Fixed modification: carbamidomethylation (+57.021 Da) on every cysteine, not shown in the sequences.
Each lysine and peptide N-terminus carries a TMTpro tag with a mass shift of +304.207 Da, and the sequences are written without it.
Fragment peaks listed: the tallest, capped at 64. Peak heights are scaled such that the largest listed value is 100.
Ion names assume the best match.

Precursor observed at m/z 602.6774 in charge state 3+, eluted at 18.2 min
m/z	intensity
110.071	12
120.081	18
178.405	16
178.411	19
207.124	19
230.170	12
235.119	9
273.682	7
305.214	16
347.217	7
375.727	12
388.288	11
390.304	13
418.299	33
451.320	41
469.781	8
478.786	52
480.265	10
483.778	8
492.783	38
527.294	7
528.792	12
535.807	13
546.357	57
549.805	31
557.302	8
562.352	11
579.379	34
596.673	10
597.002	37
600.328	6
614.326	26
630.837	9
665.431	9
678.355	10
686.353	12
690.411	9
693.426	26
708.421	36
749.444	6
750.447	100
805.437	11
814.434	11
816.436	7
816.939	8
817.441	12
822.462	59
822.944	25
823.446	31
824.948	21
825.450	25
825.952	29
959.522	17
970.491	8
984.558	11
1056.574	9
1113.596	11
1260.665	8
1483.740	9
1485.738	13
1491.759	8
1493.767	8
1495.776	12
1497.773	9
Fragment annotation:
110.071  H immonium
120.081  F immonium
207.124  int PH-CO
235.119  int PH
305.214  whole tag
390.304  a1
418.299  b1
451.320  y1
480.265  y5++
483.778  b6-H2O++
492.783  b6++
528.792  y6++
546.357  b2
549.805  b7++
557.302  y7++
562.352  y2-NH3
579.379  y2
596.673  prec-H2O+++
597.002  prec-NH3+++
614.326  b8++
630.837  y8++
665.431  a3
678.355  b9++
686.353  y9-NH3++
690.411  y3-H2O
693.426  b3
708.421  y3
750.447  b4
805.437  y4-NH3
822.462  y4
959.522  y5
984.558  b6
1056.574  y6
1113.596  y7
1260.665  y8
Interpretation: IQFGPHNEQK (99%)
Protein: Talin-1 (TLN1, Q9Y490) | Organism: Homo sapiens | Order not fixed by the main ion series: none

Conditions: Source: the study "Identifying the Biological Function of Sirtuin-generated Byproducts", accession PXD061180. This one is from Homo sapiens. Conditions of this sample: strain: HCT116; material: cell lysate; extract: soluble fraction after 48-58 °C heat gradient; multiplexed treatments: water control, O-acetyl-ADP-ribose, ADP-ribose, nicotinamide, NAD, AMP (1 mM each). Protease used: trypsin. Run on Orbitrap Fusion Lumos, fragmented with HCD.